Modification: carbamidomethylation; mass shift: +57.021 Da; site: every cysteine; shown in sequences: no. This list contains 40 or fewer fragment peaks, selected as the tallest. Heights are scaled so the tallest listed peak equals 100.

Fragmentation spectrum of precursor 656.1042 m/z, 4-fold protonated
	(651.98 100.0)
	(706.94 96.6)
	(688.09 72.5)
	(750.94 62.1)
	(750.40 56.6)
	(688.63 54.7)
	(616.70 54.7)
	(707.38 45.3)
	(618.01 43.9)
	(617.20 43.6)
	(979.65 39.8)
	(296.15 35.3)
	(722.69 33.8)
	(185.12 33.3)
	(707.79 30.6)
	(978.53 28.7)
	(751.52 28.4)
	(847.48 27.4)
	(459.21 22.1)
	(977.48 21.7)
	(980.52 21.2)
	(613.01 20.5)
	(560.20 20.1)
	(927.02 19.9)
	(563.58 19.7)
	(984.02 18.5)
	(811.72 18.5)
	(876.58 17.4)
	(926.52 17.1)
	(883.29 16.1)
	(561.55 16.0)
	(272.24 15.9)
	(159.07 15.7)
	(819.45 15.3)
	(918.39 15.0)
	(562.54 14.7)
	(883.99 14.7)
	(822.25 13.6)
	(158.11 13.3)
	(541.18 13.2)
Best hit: TGHYTPISAGHSPLKRPLQEYIR 0.99
Mods: none | Elemental formula: C118H185N35O33 | Theoretical neutral mass: 2620.3874 Da | Mass error: +0.1 ppm | Backbone bonds with an ion: 11 of 22 | Observed mass: 2620.388 Da | Order not shown by the fragments: T1-G2, P6-I7, P13-R16, P17-R23
Ions assigned: 918.39 y7, 706.94 y11²⁺, 750.40 y12²⁺, 819.45 y13²⁺, 847.48 y14²⁺, 883.29 y15²⁺, 926.52 y16²⁺, 618.01 y16³⁺, 688.09 y18³⁺, 159.07 b2, 296.15 b3, 459.21 b4, 560.20 b5, 158.11 y1-NH3, 651.98 precursor-H2O⁴⁺

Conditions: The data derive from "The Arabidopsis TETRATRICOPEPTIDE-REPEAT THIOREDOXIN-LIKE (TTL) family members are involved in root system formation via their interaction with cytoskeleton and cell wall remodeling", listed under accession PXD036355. Taxonomy: Arabidopsis thaliana. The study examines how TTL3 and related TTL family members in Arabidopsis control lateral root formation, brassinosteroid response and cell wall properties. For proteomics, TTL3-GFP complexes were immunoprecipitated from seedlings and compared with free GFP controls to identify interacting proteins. The sample: material: seedlings (2-week-old); extract: anti-GFP immunoprecipitate. Proteolysis was carried out with trypsin. Measured on Orbitrap Fusion. Fragments were measured at unit resolution, so match them within 0.5 m/z.